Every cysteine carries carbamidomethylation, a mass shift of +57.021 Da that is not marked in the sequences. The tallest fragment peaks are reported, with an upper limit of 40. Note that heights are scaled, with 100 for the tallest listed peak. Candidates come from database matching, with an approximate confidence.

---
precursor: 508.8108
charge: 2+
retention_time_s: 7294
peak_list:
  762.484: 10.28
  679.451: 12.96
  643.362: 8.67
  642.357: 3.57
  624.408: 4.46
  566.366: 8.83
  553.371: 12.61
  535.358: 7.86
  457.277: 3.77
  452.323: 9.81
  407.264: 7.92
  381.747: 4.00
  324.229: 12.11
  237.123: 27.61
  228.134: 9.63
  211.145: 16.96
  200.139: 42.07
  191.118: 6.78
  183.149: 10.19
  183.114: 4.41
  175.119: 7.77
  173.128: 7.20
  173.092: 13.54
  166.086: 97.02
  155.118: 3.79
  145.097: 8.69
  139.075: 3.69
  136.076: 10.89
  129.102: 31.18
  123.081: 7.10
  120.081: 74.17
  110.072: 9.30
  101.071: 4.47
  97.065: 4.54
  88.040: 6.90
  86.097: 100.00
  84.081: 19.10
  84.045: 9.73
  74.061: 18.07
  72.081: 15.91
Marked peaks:
y1: 166.086
y2: 237.123
b2: 228.134
b5: 566.366
b6: 679.451
b7-H2O: 762.484
b7-H2O++: 381.747
a2: 200.139
int. TA-CO: 145.097
int. TA: 173.092
int. PL-CO: 183.149
int. PL: 211.145
int. PLL: 324.229
int. IKPL: 452.323
imm. T: 74.061
imm. K-NH3: 84.081
imm. L/I: 86.097
imm. F: 120.081
Top hit: NIKPLLTAF 0.99
Mods: none
Precursor error: +0.4 ppm
Cleavages seen: 5 of 8
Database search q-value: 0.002
Protein: THO complex subunit 1 (Thoc1, Q8R3N6)
Observed mass: 1015.607 Da
Residues whose order the peaks leave open: N1-I2, K3-L5

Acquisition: Sample organism: Mus musculus. Sample details: strain: Pkd1 flox/flox; Pax8rtTA; TetOCre; material: primary kidney cell culture; extract: anti-Anks3 immunoprecipitate, 75 kDa gel band. Proteins were cut into peptides with trypsin. The peptides were measured on Q Exactive Plus.